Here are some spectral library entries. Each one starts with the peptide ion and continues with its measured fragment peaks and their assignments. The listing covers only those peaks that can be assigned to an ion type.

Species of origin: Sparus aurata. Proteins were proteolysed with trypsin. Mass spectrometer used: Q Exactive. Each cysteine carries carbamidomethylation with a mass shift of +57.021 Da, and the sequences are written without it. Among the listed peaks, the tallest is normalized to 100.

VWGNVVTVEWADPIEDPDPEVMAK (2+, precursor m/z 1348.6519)
<pre>
- 218.149 (15) [y2],
- 227.101 (11) [PE internal],
- 271.140 (12) [GNV internal],
- 286.154 (13) [b2],
- 326.170 (14) [DPI internal],
- 349.189 (15) [y3],
- 358.150 (12) [WGN internal],
- 370.207 (12) [GNVV internal],
- 429.223 (12) [a4],
- 457.217 (28) [b4],
- 528.291 (12) [a5],
- 539.259 (21) [b5-NH3],
- 556.285 (30) [b5],
- 638.328 (11) [b6-NH3],
- 655.356 (16) [b6],
- 674.350 (100) [y6],
- 738.392 (12) [b7-H2O],
- 886.430 (94) [y8],
- 1001.455 (17) [y9],
- 1340.634 (74) [y12],
- 1455.659 (26) [y13],
- 1526.694 (18) [y14],
- 1712.775 (22) [y15],
- 1841.824 (20) [y16],
- 2041.928 (11) [y18],
- 2042.935 (18) [y18 isotope]
</pre>
Certainty: 0.99

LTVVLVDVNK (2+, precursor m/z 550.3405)
<pre>
- 84.081 (24) [imm(K-NH3)],
- 86.097 (100) [imm(L/I)],
- 88.039 (5) [imm(D)],
- 129.102 (32) [y1-H2O],
- 130.086 (9) [y1-NH3],
- 147.112 (17) [y1],
- 171.148 (12) [VV-CO internal],
- 173.127 (13) [TV-CO internal],
- 185.164 (9) [VL-CO internal],
- 187.143 (22) [a2],
- 197.127 (20) [b2-H2O],
- 199.143 (8) [VV internal],
- 201.122 (13) [TV internal],
- 213.158 (8) [VL internal],
- 215.138 (21) [b2],
- 261.154 (14) [y2],
- 296.195 (18) [b3-H2O],
- 328.184 (5) [LVD internal],
- 360.222 (8) [y3],
- 427.252 (6) [VLVD internal],
- 475.248 (10) [y4],
- 574.316 (11) [y5],
- 687.399 (20) [y6],
- 786.467 (17) [y7],
- 885.534 (10) [y8]
</pre>
Certainty: 0.99

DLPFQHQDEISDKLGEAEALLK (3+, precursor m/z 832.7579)
<pre>
- 201.122 (100) [a2],
- 217.132 (24) [PF-CO internal],
- 229.117 (24) [b2],
- 245.127 (18) [PF internal],
- 260.195 (34) [y2],
- 326.169 (13) [b3],
- 373.184 (29) [PFQ internal],
- 373.278 (12) [y3],
- 444.315 (17) [y4],
- 536.321 (15) [y10^2],
- 644.393 (18) [y6],
- 753.325 (14) [PFQHQD internal],
- 756.716 (84) [y20^3],
- 830.458 (90) [y8],
- 943.540 (53) [y9],
- 948.475 (30) [y17^2],
- 1004.005 (16) [y18-NH3^2],
- 1086.046 (12) [y19^2],
- 1110.469 (16) [b9],
- 1134.572 (37) [y20^2],
- 1223.560 (17) [b10],
- 1273.692 (20) [y12],
- 1425.617 (12) [b12]
</pre>
Certainty: 0.99

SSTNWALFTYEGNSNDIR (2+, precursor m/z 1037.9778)
<pre>
- 159.091 (13) [imm(W)],
- 175.118 (22) [y1],
- 216.097 (9) [TN internal],
- 258.107 (10) [b3-H2O],
- 258.123 (8) [WA internal],
- 288.202 (73) [y2],
- 301.128 (11) [NW internal],
- 372.168 (8) [NWA internal],
- 517.272 (7) [y4],
- 558.231 (8) [b5-H2O],
- 559.214 (8) [b5-NH3],
- 576.240 (13) [b5],
- 604.304 (8) [y5],
- 629.266 (8) [b6-H2O],
- 630.248 (19) [b6-NH3],
- 647.275 (10) [b6],
- 743.330 (14) [b7-NH3],
- 760.359 (10) [b7],
- 775.365 (39) [y7],
- 904.407 (34) [y8],
- 1029.467 (7) [p-NH3^2],
- 1067.469 (53) [y9],
- 1168.517 (93) [y10],
- 1297.577 (10) [y11-H2O],
- 1315.585 (100) [y11],
- 1428.669 (80) [y12],
- 1499.706 (56) [y13],
- 1685.785 (11) [y14],
- 1686.778 (13) [y14 isotope]
</pre>
Certainty: 0.99